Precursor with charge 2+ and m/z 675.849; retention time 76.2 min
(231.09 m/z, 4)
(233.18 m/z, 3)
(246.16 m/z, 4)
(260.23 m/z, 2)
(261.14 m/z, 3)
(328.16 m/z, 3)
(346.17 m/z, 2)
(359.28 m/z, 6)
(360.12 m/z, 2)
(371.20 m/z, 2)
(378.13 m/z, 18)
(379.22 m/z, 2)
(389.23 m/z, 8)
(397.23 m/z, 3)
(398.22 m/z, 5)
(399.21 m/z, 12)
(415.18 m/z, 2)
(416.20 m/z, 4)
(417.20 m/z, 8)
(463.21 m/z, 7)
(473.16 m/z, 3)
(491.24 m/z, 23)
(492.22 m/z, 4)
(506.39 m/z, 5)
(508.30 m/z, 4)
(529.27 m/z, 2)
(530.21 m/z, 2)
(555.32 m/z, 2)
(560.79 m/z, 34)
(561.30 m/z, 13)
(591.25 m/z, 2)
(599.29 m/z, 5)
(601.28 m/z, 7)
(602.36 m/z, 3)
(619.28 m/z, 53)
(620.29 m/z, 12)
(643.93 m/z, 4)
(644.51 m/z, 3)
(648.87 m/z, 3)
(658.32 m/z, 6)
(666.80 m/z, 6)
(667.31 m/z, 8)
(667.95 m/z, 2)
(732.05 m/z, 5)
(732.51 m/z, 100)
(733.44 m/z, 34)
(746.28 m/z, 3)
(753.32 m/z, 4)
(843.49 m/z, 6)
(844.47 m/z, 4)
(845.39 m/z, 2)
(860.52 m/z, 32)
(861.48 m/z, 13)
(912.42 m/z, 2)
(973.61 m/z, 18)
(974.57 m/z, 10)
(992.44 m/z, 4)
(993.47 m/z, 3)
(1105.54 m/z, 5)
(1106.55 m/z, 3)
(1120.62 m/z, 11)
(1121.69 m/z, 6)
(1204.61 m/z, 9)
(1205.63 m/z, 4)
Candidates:
1. TEM[Oxidation]IQPEFIVK - confident
Modified residues: oxidation on M3 | Chemical formula: C61H99N13O19S | Backbone bonds with an ion: 8 of 10 | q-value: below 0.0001
Peak identities:
732.51	y6
619.28	b5
560.79	y9^2
733.44	y6 13C
860.52	y7
491.24	b4
378.13	b3
973.61	y8
861.48	y7 13C
620.29	b5 13C
1120.62	y9
974.57	y8 13C
1204.61	b10
463.21	a4
601.28	b5-H2O
843.49	y7-NH3
359.28	y3
1121.69	y9 13C
1105.54	b9
506.39	y4
1205.63	b10 13C
231.09	b2
992.44	b8
844.47	y7-NH3 13C
246.16	y2
492.22	b4 13C
473.16	b4-H2O
1106.55	b9 13C
993.47	b8 13C
845.39	b7
591.25	a5
379.22	b3 13C

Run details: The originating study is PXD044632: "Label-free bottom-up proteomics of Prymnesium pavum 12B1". Taxonomy: Prymnesium parvum. Sample details: strain: 12B1; material: lyophilized cell pellet; extract: tryptic peptides (urea/SDS lysate). Digestion: trypsin. Fragmentation by CID; spectra measured on Orbitrap Fusion. MS2 resolution: low (0.5 m/z tolerance).